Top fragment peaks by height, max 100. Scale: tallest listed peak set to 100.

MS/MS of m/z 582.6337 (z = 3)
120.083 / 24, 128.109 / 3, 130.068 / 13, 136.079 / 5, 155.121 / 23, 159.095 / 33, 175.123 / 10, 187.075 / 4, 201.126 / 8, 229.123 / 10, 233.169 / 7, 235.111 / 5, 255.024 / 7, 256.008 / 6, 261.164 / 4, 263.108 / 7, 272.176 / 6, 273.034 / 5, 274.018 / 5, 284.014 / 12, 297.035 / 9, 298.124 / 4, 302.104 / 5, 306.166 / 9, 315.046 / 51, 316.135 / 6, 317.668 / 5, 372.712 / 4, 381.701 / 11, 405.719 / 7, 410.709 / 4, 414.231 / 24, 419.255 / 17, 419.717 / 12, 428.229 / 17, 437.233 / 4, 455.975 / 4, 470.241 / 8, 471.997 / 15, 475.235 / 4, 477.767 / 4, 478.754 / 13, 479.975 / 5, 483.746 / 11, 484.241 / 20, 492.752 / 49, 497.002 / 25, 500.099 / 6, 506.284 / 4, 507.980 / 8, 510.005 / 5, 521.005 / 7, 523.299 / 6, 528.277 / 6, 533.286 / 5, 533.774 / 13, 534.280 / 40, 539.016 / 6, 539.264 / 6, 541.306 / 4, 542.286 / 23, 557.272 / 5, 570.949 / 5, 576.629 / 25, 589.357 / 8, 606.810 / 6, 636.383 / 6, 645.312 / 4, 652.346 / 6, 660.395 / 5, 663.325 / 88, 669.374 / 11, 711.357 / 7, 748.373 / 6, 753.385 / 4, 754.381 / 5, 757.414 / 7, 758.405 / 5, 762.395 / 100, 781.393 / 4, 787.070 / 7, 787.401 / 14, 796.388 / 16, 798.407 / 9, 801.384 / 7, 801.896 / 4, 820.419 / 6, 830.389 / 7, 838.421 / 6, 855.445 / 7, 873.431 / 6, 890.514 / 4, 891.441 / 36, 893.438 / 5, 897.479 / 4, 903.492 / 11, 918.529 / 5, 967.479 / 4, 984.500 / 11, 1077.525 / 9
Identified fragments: 175.123 y1+ +R, 306.166 y2+ +M, 419.255 y3+ +L, 534.280 y4+ +D, 663.325 y5+ +E, 762.395 y6+ +V, 381.701 y6++, 891.441 y7+ +E, 645.312 y5-H2O+, 873.431 y7-H2O+
Suggested sequence: (carb)-TKQRLQGEVEDLMR
Confidence in the match: 0.90
Formula: C71H124N24O25S | Calculated mass: 1744.8890 Da | Error: -5.6 ppm | Bonds covered: 7 of 13 | From protein: Myosin-13 (MYH13, Q9UKX3) | Position in protein: 1421-1434 | Taxon: Homo sapiens | Precursor neutral mass: 1744.879 Da

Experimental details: The sample was prepared from Homo sapiens. The protein sample was treated with trypsin for digestion. Precursor fragmentation: HCD.